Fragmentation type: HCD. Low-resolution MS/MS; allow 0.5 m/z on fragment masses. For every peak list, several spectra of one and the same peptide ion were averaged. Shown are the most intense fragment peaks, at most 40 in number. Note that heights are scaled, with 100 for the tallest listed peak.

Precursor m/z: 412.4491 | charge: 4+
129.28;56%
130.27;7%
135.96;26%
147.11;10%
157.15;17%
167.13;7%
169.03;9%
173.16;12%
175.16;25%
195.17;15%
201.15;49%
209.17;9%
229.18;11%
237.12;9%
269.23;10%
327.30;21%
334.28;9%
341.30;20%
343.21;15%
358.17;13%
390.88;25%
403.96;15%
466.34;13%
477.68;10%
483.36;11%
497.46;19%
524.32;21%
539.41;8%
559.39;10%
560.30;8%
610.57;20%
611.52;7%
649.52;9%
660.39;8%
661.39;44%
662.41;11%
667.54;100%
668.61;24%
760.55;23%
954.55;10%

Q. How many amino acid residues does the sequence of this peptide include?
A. It has 14 residues.

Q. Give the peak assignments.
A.
y_1 +R	175.16
y_4 +GYE	524.32
y_5 +H	661.39
y_6 +V	760.55
y_8 +GH	954.55
y_8++	477.68
y_9++ +Y	559.39
y_11++ +AM	660.39
y_1-H2O	157.15
imm Y	135.96
y_5 iso1	662.41

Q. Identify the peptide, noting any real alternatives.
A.
#1 VDIAMYGHVHGYER	0.99

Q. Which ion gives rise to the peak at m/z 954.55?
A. The peak at m/z 954.55 is assigned to y_8, which represents the last 8 residues (GHVHGYER), charge 1+.